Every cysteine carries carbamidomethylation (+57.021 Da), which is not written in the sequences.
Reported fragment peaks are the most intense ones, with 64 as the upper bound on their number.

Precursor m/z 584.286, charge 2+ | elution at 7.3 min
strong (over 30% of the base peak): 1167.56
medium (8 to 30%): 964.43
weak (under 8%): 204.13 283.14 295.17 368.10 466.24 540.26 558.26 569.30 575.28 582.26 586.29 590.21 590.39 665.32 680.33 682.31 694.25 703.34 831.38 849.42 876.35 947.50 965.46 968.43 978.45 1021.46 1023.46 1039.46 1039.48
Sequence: KAGTQTDFDGK
Reliability: 99%
Competing matches: none
Elemental formula: C49H78N14O19; Intensity explained: 76%; Bond coverage: 7 of 10; Protein: TonB-linked outer membrane protein, SusC/RagA family (SAMN05444388_103393, A0A1M5LAZ5); Location: 50-60; Neutral mass: 1166.557 Da; Peptide ends: one end was not made by the enzyme; Residues whose order the peaks leave open: G3-Q5, T6-D7
Peak assignments:
466.24	y4
569.30	b6-H2O
575.28	parent-H2O²⁺
682.31	y6
849.42	b8
964.43	b9
968.43	y9
1021.46	b10
1039.46	y10
1167.56	parent

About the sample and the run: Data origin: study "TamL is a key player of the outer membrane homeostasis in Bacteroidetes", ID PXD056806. The biological source of the sample is Flavobacterium johnsoniae. Conditions of this sample: medium: CYE medium. The peptides result from digestion with trypsin. For these measurements the instrument was timsTOF Pro.